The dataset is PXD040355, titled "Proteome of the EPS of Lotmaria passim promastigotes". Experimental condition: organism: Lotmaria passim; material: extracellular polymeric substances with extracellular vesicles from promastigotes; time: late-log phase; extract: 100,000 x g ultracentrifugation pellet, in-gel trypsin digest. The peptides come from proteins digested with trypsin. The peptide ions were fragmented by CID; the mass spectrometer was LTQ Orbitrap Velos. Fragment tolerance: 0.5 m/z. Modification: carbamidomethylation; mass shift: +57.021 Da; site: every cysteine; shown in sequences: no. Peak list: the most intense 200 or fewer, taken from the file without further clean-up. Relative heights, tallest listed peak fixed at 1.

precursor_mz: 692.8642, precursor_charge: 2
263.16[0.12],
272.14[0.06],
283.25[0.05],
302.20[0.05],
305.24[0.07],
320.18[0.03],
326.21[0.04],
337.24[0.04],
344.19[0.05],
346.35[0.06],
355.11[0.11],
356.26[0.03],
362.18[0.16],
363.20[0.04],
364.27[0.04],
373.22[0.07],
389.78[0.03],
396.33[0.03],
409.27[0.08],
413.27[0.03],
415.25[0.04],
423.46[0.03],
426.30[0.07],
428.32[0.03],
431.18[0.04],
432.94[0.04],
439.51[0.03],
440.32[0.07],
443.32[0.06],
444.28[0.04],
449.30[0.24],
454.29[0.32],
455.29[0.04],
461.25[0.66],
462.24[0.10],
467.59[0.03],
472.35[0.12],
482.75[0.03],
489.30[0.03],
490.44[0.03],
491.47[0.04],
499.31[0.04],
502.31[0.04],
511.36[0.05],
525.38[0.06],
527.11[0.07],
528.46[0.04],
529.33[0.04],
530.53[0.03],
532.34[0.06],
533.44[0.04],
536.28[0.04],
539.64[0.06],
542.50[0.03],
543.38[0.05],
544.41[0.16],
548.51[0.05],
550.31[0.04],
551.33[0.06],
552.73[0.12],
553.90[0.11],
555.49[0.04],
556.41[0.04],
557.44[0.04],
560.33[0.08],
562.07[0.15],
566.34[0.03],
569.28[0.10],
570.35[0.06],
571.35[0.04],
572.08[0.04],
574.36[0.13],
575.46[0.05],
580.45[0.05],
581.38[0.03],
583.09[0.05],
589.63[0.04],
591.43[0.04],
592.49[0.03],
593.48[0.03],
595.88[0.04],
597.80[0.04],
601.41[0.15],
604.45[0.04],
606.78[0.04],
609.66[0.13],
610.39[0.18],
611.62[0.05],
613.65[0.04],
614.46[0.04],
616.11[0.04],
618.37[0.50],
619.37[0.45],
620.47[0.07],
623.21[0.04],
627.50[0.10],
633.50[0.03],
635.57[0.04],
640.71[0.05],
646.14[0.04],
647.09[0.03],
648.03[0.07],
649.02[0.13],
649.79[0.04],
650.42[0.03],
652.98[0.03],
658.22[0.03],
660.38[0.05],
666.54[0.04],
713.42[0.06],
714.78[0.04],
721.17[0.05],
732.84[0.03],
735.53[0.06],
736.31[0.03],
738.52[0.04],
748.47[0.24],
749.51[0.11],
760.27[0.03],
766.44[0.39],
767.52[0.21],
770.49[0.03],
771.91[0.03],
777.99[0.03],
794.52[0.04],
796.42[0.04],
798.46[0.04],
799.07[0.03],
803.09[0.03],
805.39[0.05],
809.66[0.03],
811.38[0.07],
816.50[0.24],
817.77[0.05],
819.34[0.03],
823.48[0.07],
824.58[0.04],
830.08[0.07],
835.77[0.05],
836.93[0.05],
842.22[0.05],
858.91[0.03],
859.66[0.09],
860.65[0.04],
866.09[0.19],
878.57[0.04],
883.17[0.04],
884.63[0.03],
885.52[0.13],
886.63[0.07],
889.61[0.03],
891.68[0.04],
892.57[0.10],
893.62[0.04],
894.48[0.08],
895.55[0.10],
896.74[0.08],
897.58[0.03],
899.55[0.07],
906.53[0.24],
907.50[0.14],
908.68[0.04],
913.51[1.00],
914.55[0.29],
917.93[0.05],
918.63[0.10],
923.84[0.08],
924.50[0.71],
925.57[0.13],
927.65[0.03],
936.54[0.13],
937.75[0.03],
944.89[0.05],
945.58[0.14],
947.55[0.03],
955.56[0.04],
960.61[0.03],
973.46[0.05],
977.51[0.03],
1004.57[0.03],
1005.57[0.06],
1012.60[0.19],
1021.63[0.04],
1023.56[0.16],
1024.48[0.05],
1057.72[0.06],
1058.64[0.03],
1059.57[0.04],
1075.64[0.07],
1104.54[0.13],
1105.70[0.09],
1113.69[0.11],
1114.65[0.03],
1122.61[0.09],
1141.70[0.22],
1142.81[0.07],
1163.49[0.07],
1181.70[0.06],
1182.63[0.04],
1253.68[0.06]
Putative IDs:
* GDVTVFFGLSGTGK (confidence 0.90)
Formula: C63H97N15O20
Monoisotopic mass: 1383.7034 Da
Matched intensity: 30%
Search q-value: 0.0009
Observed mass: 1383.714 Da
Marked peaks: 913.51 (y9), 619.37 (y7 or b6), 766.44 (y8), 454.29 (b5-H2O), 914.55 (y9 isotope), 449.30 (y5), 748.47 (y8-H2O or b7-H2O), 767.52 (y8 isotope), 1012.60 (y10), 1023.56 (b10), 362.18 (y4), 601.41 (b6-H2O or y7-H2O), 936.54 (b9), 472.35 (b5), 355.11 (b4-H2O), 1113.69 (y11), 895.55 (y9-H2O), 305.24 (y3), 373.22 (b4), 823.48 (b8), 1005.57 (b10-H2O), 1181.70 (b12), 272.14 (b3), 805.39 (b8-H2O), 1024.48 (b10 isotope), 824.58 (b8 isotope), 455.29 (b5-H2O isotope), 1182.63 (b12 isotope), 363.20 (y4 isotope), 1114.65 (y11 isotope), 356.26 (b4-H2O isotope)